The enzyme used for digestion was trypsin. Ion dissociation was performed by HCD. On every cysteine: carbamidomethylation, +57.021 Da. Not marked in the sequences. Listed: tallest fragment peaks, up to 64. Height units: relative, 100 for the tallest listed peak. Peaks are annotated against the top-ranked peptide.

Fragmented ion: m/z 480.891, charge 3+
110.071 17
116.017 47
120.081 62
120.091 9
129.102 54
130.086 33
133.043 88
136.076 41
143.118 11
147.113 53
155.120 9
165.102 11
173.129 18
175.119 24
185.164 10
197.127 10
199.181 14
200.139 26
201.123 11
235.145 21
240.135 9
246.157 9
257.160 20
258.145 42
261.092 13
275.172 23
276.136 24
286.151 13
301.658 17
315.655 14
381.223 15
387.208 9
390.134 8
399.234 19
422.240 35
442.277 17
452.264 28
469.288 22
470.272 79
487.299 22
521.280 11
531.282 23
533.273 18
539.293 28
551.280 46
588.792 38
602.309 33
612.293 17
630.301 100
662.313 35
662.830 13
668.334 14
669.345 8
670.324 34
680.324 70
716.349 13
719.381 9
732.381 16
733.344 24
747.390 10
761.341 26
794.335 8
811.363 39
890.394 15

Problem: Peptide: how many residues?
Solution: 11 amino acid residues.

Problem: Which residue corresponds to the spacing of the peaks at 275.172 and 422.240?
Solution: A residue mass of 147.068, that of phenylalanine (F), matches the observed gap of 147.068.

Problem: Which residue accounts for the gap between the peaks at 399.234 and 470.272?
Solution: The spacing of 71.038 matches alanine (A), whose residue mass is 71.037.

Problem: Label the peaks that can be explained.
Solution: 147.11 [y1 +K], 275.17 [y2 +Q], 422.24 [y3 +F], 551.28 [y4 +E], 680.32 [y5 +E], 811.36 [y6 +M], 286.15 [b2 +ER], 399.23 [b3 +L], 470.27 [b4 +A], 630.30 [b5 +C], 315.66 [b5++], 761.34 [b6 +M], 129.10 [y1-H2O], 130.09 [y1-NH3], 257.16 [y2-H2O], 258.15 [y2-NH3], 533.27 [y4-H2O], 662.31 [y5-H2O], 794.34 [y6-NH3], 381.22 [b3-H2O], 452.26 [b4-H2O], 612.29 [b5-H2O], 442.28 [a4], 602.31 [a5], 733.34 [a6], 261.09 [ME internal], 276.14 [FQ internal], 390.13 [MEE internal], 120.08 [imm(F)], 133.04 [imm(C(cam))]

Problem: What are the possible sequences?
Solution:
1) ERLACMEEFQK (secure)

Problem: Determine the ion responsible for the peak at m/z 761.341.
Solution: m/z 761.341 is labelled b6, which refers to the first 6 residues (ERLACM), charge 1+.

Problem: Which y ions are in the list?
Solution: y1, y2, y3, y4, y5 and y6.

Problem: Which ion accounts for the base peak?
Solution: mz=630.301; ion=b5; description=the first 5 residues (ERLAC), charge 1+